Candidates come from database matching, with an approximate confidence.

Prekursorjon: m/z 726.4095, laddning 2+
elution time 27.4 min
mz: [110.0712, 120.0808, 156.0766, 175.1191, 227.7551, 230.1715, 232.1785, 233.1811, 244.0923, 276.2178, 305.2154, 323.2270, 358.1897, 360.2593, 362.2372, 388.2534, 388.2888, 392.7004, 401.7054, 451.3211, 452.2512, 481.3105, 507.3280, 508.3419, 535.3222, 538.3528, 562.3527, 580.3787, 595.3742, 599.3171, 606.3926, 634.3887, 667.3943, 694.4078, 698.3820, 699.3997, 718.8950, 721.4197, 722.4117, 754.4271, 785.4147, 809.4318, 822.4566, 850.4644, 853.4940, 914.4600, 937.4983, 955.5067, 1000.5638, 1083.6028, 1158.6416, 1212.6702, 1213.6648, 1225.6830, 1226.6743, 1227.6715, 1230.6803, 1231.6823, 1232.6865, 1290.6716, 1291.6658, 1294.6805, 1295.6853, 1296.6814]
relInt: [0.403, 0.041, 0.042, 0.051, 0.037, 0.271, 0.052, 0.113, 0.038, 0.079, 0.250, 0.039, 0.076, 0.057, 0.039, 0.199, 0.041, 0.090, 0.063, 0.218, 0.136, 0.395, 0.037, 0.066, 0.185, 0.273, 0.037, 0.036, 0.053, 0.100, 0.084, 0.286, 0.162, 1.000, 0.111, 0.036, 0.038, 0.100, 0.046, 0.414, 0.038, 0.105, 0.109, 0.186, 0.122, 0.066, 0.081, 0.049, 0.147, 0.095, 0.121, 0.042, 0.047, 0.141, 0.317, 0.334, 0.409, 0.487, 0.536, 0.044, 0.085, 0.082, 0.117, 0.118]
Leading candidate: (+304.21)-M(+15.99)FVSESK(+304.21)
Conf.: near certain
PTMs: a TMTpro tag on the N-terminus, oxidation on M1 and a TMTpro tag on K7
Calculated monoisotopic mass: 1450.7987 Da
Error: +4.0 ppm
Backbone bonds with an ion: 6 of 6
Species: Homo sapiens
Assignments:
- Imm-F, 120.0808
- intact tag, 305.2154
- y1, 451.3211
- b1, 452.2512
- b2-CH4SO, 535.3222
- y2, 538.3528
- b2, 599.3171
- b3-CH4SO, 634.3887
- y3, 667.3943
- precursor-CH4SO 2+, 694.4078
- b3, 698.3820
- b4-CH4SO, 721.4197
- y4, 754.4271
- b4, 785.4147
- b5-CH4SO, 850.4644
- y5, 853.4940
- b5, 914.4600
- b6-CH4SO, 937.4983
- y6, 1000.5638

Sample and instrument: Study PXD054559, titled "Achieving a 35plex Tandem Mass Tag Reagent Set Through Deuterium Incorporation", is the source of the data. Organism(s): Homo sapiens. Experimental condition: material: cells. Protein cleavage by trypsin. Precursors were fragmented using HCD.